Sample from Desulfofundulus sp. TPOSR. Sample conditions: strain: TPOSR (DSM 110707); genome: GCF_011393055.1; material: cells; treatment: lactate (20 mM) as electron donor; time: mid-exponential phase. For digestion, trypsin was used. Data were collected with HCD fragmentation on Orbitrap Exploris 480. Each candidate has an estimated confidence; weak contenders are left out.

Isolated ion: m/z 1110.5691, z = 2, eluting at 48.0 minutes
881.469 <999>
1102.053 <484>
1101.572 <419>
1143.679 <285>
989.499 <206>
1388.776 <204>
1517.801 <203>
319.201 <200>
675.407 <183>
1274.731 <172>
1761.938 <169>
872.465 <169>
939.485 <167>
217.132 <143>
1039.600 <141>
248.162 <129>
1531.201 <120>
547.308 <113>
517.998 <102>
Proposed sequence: ELTDPFENMGAQLVKEVATK
Confidence: 99%
Other contenders: none
PTMs: none
Explained intensity: 85%
Cleavages seen: 10 of 19
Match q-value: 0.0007
Source protein: Chaperonin GroEL (groEL, A0A1M6E6S5)
Observed mass: 2219.124 Da
Annotated peaks: 881.47 (y16++), 1102.05 (precursor-NH3++), 1101.57 (precursor-H2O++), 1143.68 (y11), 989.50 (y18++), 1388.78 (y13), 1517.80 (y14), 319.20 (y3), 675.41 (y6), 1274.73 (y12), 1761.94 (y16), 872.47 (y16-H2O++), 248.16 (y2), 547.31 (y5)